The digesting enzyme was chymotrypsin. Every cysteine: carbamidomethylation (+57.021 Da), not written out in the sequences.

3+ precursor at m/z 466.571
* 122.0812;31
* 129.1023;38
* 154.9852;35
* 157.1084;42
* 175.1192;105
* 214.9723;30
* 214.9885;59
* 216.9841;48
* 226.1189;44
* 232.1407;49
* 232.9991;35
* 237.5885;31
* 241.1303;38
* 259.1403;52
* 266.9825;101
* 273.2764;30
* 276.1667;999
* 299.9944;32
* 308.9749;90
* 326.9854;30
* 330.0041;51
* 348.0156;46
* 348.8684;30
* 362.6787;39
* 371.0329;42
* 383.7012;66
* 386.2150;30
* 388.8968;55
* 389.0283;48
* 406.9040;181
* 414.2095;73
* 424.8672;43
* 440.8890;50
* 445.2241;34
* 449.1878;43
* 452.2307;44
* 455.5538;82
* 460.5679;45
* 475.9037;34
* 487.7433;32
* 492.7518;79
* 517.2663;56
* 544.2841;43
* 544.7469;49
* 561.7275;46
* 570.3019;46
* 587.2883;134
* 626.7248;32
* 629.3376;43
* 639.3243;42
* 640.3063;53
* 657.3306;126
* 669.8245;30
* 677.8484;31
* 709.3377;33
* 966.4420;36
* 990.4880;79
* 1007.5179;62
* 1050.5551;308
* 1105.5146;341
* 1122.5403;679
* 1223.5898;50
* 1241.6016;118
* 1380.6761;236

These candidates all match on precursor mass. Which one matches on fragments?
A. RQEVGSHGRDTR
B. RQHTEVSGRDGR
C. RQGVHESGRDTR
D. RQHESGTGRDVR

RQEVGSHGRDTR, option A. The b and y ion matches total 10 for A, 4 for B, 6 for C and 3 for D.

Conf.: confident, 99%
Explained peaks:
y(1): 175.12
y(2): 276.17
y(9)++: 492.75
y(11): 1241.60
b(3): 414.21
b(5): 570.30
b(6): 657.33
b(9): 1007.52
b(10): 1122.54
b(11): 1223.59
y(1)-H2O: 157.11
y(2)-NH3: 259.14
y(5)-NH3: 587.29
y(6)-NH3++: 362.68
b(6)-H2O: 639.32
b(6)-NH3: 640.31
b(9)-NH3: 990.49
b(10)-NH3: 1105.51
a(3): 386.22
a(6): 629.34
precursor-H2O+++: 460.57